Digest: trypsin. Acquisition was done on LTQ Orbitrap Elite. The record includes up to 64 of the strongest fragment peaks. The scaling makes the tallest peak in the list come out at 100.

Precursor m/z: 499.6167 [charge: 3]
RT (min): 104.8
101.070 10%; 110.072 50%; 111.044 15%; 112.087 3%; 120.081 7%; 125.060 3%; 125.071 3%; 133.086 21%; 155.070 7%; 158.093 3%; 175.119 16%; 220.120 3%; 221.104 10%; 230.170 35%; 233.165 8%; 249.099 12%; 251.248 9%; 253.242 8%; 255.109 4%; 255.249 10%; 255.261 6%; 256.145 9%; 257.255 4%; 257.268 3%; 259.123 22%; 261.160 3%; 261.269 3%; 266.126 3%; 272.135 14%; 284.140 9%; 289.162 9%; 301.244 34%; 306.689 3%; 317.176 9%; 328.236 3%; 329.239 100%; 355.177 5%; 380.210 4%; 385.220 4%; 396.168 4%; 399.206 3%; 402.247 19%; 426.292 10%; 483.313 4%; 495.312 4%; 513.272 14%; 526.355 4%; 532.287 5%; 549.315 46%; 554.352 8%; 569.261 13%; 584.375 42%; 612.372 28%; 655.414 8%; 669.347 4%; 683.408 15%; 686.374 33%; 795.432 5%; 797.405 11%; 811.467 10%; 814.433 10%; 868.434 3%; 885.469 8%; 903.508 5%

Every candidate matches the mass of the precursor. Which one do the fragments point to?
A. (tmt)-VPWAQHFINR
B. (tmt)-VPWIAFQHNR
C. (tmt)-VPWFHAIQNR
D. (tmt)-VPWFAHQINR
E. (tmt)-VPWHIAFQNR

A - (tmt)-VPWAQHFINR. The matched b and y ions number 12 for A, 6 for B, 6 for C, 7 for D and 6 for E.

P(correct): 99%
Matched peaks:
- 101.070: imm(Q)
- 110.072: imm(H)
- 112.087: imm(R-NH3)
- 120.081: imm(F)
- 158.093: y1-NH3
- 175.119: y1
- 230.170: cleaved tag
- 233.165: internal FI-CO
- 256.145: internal PW-CO
- 261.160: internal FI
- 266.126: internal QH
- 272.135: y2-NH3
- 284.140: internal PW
- 289.162: y2
- 301.244: a1
- 329.239: b1
- 355.177: internal PWA
- 385.220: y3-NH3
- 399.206: y6-NH3^2
- 402.247: y3
- 426.292: b2
- 532.287: y4-NH3
- 549.315: y4
- 584.375: a3
- 612.372: b3
- 655.414: a4
- 669.347: y5-NH3
- 683.408: b4
- 686.374: y5
- 797.405: y6-NH3
- 811.467: b5
- 814.433: y6
- 885.469: y7